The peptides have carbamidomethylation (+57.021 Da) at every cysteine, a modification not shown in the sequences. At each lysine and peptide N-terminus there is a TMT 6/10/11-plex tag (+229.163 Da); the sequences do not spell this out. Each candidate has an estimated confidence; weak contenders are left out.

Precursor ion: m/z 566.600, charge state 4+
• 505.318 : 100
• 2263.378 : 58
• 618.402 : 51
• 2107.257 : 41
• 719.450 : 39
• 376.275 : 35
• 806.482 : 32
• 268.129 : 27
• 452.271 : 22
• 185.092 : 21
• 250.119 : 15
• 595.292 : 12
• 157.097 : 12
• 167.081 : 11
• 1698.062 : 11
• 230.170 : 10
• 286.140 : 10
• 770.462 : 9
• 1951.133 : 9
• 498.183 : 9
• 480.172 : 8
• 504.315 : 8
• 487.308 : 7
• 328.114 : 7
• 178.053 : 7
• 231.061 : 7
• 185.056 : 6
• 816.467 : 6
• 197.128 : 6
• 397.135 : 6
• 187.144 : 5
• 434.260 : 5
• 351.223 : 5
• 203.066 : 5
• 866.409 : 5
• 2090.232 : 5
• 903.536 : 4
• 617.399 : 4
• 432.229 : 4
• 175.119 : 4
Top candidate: GKIEQTQASEKK 0.45; or GKIEQTQASKEK 0.10; or another sequence or form 0.45
These differ by one swap of neighbours.
Observed mass: 2262.371 Da
Peak identities, assuming the first: 230.170 intact tag, 376.275 y(1), 2263.378 precursor

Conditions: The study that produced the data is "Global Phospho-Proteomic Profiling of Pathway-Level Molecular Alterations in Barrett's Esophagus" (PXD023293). Sample: Homo sapiens. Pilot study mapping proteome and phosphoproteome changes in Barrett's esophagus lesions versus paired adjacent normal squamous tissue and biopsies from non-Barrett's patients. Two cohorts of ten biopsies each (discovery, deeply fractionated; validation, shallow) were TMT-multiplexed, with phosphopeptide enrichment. Experimental condition: material: esophageal biopsy; multiplexed: Barrett's esophagus, paired adjacent normal and non-Barrett's control biopsies. The digest was prepared with trypsin. The mass spectrometer was Q Exactive HF-X. These are deconvoluted peaks, so an ion of higher charge, the precursor included, can appear at its 1+ m/z.